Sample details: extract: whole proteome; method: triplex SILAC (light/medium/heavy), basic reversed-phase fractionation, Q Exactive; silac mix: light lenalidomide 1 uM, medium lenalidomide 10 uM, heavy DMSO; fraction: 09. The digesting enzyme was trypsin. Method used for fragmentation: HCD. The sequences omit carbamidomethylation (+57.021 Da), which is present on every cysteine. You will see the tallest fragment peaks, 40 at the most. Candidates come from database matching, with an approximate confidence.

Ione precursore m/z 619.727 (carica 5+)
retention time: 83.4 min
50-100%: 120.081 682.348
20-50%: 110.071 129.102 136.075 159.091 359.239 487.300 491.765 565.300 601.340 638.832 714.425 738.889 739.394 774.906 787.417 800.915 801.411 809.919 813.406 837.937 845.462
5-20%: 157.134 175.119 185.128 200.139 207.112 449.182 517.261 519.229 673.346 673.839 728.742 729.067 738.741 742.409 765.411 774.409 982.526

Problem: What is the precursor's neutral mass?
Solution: Mass (neutral) 3093.599 Da, computed as (m/z − 1.00728) × 5.

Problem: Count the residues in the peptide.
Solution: It contains 27 residues.

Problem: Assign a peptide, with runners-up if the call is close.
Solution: EM(+15.99)KEKDVLIKDTTALSFFHMLNGAALR [very high, 99%]

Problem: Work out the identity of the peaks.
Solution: immonium H = 110.07, immonium F = 120.08, internal-AL-CO = 157.13, y_1 = 175.12, internal-AL = 185.13, y_3 = 359.24, y_5 = 487.30, y_9 2+ = 491.77, y_10 2+ = 565.30, y_6 = 601.34, y_11 2+ = 638.83, b_11 2+ = 673.35, y_12-NH3 2+ = 673.84, y_12 2+ = 682.35, y_7 = 714.43, y_13 2+ = 738.89, y_13 2+ 13C = 739.39, b_13 2+ = 774.41, b_13 2+ 13C = 774.91, b_14-H2O 2+ = 800.92, b_14-NH3 2+ = 801.41, b_14 2+ = 809.92, y_8 = 845.46, y_9 = 982.53

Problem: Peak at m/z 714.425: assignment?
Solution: m/z 714.425 represents y_7, namely the last 7 residues (LNGAALR), charge 1+.

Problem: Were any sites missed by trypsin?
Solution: 3, C-terminal to K3, K5 and K10.

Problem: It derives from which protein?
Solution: Leucine-rich PPR motif-containing protein, mitochondrial (LRPPRC, P42704), residues 773 to 799.

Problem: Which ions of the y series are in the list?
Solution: y1, y3, y5, y6, y7, y8, y9, y10, y11, y12 and y13.